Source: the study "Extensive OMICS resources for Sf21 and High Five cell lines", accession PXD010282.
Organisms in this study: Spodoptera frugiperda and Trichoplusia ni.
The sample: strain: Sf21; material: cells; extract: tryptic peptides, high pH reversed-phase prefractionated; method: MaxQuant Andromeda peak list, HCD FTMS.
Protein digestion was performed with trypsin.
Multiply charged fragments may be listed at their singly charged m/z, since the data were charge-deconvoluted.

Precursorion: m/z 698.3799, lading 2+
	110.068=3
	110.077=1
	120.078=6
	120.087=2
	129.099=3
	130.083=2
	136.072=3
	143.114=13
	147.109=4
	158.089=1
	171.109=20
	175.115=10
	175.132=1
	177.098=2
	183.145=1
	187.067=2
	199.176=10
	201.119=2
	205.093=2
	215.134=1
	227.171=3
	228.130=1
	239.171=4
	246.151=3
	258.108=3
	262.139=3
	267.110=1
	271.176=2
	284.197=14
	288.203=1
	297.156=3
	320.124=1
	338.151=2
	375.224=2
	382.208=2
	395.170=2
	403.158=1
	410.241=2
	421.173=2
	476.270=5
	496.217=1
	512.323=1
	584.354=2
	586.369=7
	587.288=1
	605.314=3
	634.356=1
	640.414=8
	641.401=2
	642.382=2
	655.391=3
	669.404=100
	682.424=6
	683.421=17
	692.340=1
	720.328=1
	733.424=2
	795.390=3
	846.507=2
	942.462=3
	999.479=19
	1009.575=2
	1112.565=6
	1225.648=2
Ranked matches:
* AVLLGFW(+3.99)ETLDK, probability 0.90
Elemental formula: C66H102N14O19 | Stretches of unproven order: A1-V2, D11-K12
Peak identities: y2 (262.14), y3 (375.22), y4 (476.27), y5 (605.31), y6 (795.39), y7 (942.46), y8 (999.48), y9 (1112.57), y10 (1225.65), b3 (284.20)